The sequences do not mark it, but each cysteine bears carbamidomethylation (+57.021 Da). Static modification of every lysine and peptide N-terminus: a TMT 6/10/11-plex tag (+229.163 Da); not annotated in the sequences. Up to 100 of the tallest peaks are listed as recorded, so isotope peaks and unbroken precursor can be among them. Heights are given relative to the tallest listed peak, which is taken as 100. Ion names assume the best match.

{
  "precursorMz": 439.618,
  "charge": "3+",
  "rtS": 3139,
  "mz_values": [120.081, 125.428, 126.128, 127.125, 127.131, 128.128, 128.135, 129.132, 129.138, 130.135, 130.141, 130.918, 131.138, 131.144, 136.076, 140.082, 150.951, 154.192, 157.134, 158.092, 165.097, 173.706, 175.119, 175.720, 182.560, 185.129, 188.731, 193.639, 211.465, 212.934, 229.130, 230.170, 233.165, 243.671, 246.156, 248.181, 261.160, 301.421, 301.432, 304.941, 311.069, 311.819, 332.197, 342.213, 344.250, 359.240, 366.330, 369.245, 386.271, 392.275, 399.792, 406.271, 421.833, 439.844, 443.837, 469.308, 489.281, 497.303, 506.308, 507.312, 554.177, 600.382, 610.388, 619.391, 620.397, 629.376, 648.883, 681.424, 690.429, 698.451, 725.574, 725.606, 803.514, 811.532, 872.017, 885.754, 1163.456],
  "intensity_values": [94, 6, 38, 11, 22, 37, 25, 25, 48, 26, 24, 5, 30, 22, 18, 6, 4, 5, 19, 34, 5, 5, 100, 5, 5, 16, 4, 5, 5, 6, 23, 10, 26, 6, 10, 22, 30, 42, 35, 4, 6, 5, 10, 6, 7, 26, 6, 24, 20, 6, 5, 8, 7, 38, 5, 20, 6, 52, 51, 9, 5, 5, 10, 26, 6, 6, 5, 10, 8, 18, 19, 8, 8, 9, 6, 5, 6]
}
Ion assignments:
ion	m/z
y1 +R	175.12
y2 +A	246.16
y3 +L	359.24
y4 +F	506.31
y5 +L	619.39
y6 +A	690.43
y7 +L	803.51
b1 +R	386.27
b1^2+	193.64
b4 +QLA	698.45
b5 +L	811.53
b5^2+	406.27
y1-NH3	158.09
y2-NH3	229.13
y3-NH3	342.21
y4-NH3	489.28
b2-NH3	497.30
b3-NH3	610.39
b4-NH3	681.42
int. LA-CO	157.13
int. LA	185.13
int. LF-CO	233.17
int. LF	261.16
int. ALF	332.20
Imm-F	120.08
intact tag	230.17
reporter ion	126.13
reporter ion	127.13
reporter ion	127.13
reporter ion	128.13
reporter ion	128.14
reporter ion	129.13
reporter ion	129.14
reporter ion	130.14
reporter ion	130.14
reporter ion	131.14
reporter ion	131.14
y4 isotope	507.31
y5 isotope	620.40
Peptide call: RQLALFLAR (0.99)
Modifications: only the fixed ones; Backbone bonds with an ion: 8 of 8; Measured neutral mass: 1315.832 Da; Order taken from the database: none

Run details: The sample material stems from Mus musculus. Conditions of this sample: run type: fraction series; material: hippocampus; time: 12 months of age; extract: RIPA-insoluble fraction (8 M urea, 2% SDS); tmt mix: wild type and N40K transgenic; fraction: 36. Enzymatic digestion was performed using trypsin. Fragmentation by HCD; spectra measured on Q Exactive HF.